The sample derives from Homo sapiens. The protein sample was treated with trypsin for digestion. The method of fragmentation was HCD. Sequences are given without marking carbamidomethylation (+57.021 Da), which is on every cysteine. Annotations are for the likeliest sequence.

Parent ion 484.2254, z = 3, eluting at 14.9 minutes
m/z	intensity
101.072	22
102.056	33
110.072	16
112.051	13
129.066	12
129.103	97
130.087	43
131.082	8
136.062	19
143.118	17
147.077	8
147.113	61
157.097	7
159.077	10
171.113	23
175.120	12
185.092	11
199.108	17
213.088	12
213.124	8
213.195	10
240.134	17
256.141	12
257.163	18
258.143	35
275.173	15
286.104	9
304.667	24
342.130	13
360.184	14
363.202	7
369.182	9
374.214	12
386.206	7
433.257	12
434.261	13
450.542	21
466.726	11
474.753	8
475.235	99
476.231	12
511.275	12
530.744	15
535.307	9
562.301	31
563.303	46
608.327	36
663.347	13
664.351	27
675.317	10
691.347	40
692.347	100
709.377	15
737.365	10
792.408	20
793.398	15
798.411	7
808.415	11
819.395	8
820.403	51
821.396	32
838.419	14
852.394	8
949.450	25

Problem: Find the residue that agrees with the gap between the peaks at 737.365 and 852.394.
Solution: The gap is 115.029, which matches aspartate (D), residue mass 115.027.

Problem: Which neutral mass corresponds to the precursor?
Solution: The neutral mass is 1449.654 Da, from (m/z − 1.00728) × 3.

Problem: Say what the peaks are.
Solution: {"y1 +R": 175.120, "y3 +QA": 374.214, "y4 +H": 511.275, "y4^2": 256.141, "y5 +P": 608.327, "y5^2": 304.667, "y6 +E": 737.365, "y6^2": 369.182, "y7 +D": 852.394, "y8 +P": 949.450, "y8^2": 475.235, "y12^2": 675.317, "y12^3": 450.542, "b2 +TP": 199.108, "y6-H2O^2": 360.184, "y9-H2O^2": 530.744, "a2": 171.113, "a3": 258.143, "internal EPD": 342.130, "imm(Q)": 101.072, "imm(E)": 102.056, "imm(H)": 110.072}

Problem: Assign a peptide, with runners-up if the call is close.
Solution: TPSSEPDEPHQAR
ID confidence: 99%